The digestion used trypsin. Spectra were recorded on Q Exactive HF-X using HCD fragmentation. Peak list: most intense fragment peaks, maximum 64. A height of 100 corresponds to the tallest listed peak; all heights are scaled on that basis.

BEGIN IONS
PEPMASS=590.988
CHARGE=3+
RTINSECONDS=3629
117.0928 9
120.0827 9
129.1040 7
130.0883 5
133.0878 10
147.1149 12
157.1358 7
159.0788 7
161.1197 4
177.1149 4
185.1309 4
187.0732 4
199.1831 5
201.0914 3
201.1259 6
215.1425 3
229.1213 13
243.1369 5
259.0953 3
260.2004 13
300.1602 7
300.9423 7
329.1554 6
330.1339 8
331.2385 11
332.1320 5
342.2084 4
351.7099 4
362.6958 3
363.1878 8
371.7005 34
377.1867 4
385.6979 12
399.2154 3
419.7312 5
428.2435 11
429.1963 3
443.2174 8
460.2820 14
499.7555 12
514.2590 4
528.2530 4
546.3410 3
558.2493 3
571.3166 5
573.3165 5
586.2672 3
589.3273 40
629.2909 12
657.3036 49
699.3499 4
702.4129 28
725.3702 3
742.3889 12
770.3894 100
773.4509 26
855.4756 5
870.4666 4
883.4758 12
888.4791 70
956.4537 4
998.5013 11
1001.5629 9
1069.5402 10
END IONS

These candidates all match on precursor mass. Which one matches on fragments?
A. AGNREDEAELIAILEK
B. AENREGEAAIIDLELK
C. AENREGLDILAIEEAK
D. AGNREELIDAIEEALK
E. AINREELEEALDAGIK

Answer D: AGNREELIDAIEEALK.

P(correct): 99%
Peak labels: y1-H2O (129.1040); y1-NH3 (130.0883); y1 (147.1149); internal AI-CO (157.1358); internal DA-CO (159.0788); internal AI (185.1309); internal DA (187.0732); internal EA (201.0914); internal ID-CO (201.1259); internal EL-CO (215.1425); internal ID (229.1213); internal EL (243.1369); internal EE (259.0953); y2 (260.2004); internal IDA (300.1602); b6^2 (329.1554); internal EEA (330.1339); y3 (331.2385); internal LID (342.2084); y6^2 (351.7099); b7-NH3^2 (377.1867); b7^2 (385.6979); b4 (399.2154); internal AIEE (443.2174); y4 (460.2820); b9^2 (499.7555); y5-H2O (571.3166); y5 (589.3273); b6 (657.3036); y6 (702.4129); a7 (742.3889); b7 (770.3894); y7 (773.4509); a8 (855.4756); y8-H2O (870.4666); b8 (883.4758); y8 (888.4791); b9 (998.5013); y9 (1001.5629); b10 (1069.5402)